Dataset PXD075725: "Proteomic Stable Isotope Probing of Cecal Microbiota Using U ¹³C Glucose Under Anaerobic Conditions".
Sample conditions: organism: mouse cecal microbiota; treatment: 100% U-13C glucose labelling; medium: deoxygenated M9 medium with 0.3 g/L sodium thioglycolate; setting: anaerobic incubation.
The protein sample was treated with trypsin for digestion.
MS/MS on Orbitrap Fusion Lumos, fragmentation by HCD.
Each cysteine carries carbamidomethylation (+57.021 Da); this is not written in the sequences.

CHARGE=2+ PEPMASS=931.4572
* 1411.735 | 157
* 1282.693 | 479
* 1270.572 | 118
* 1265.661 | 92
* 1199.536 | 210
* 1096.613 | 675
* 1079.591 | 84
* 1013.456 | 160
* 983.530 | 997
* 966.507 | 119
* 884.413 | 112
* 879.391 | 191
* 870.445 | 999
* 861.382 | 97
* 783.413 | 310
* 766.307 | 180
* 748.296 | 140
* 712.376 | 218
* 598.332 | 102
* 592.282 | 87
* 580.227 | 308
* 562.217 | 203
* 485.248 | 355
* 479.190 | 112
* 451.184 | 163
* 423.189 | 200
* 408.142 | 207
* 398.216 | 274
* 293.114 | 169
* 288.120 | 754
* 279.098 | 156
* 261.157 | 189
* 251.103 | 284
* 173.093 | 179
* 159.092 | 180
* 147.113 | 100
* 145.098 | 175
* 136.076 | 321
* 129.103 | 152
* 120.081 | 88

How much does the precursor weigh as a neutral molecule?
1860.900 Da; that is (m/z − 1.00728) times 2.

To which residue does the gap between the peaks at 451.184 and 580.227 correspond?
Between the peaks lies a gap of 129.043, matching glutamate (E), for which the residue mass is 129.043.

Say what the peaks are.
147.113: y1; 261.157: y2; 398.216: y3; 485.248: y4; 598.332: y5; 712.376: y6; 783.413: y7; 870.445: y8; 983.530: y9; 1096.613: y10; 1282.693: y11; 1411.735: y12; 173.093: b2; 288.120: b3; 451.184: b4; 580.227: b5; 766.307: b6; 879.391: b7; 129.103: y1-H2O; 966.507: y9-NH3; 1079.591: y10-NH3; 1265.661: y11-NH3; 562.217: b5-H2O; 748.296: b6-H2O; 861.382: b7-H2O; 145.098: a2; 423.189: a4; 251.103: internal DY-CO; 279.098: internal DY; 293.114: internal YE; 408.142: internal DYE; 479.190: internal YEW; 592.282: internal YEWL; 136.076: imm. Y; 159.092: imm. W

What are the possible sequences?
#1 TADYEWLLSANLSHNK: 99%
Likely interfering peptide: SDIDYAWEEASTTYGR (2+, m/z 932.40): 884.413: y8; 1013.456: y9; 1199.536: y10; 1270.572: y11